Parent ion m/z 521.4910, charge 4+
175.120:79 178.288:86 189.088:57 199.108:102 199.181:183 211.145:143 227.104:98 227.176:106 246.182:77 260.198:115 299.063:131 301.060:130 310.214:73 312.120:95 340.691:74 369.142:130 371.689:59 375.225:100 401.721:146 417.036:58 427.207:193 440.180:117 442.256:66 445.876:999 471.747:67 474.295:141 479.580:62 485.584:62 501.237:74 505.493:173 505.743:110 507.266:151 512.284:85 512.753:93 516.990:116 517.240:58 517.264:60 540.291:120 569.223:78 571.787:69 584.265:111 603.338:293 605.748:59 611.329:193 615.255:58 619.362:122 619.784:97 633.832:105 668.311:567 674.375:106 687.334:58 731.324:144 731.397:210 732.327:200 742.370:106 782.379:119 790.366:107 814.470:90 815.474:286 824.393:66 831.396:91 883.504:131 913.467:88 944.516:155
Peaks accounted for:
y1	175.120
y6(2+)	371.689
y3	427.207
y8(2+)	471.747
precursor-CH4SO(4+)	505.493
precursor-CH4SO(4+)+i	505.743
y9(2+)	507.266
precursor-H2O(4+)	516.990
precursor-NH3(4+)	517.240
y4	540.291
y10(2+)	571.787
b10-H2O(2+)	605.748
y5	611.329
y6	742.370
Peptide call: M(+15.99)HDKYSYEASLMALHDR, 85%
Modified residues: oxidation on M1
Mass error: +2.4 ppm
Share of listed intensity explained: 18%
Backbone bonds with an ion: 8 of 16
Measured neutral mass: 2081.935 Da
Termini: one end was not made by the enzyme
Residues whose order the peaks leave open: M1-Y7, S10-L11, H15-D16

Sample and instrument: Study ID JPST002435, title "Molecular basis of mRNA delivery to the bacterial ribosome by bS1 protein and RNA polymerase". Organism: Escherichia coli. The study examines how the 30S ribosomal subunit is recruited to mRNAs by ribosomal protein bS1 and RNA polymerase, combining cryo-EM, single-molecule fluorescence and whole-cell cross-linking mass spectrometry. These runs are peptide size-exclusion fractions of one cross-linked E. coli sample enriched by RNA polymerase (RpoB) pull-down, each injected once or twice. Conditions of this sample: fraction: peptide SEC fraction 11. The protease here was trypsin. The measurements used Orbitrap Fusion Lumos as the mass spectrometer and HCD for fragmentation.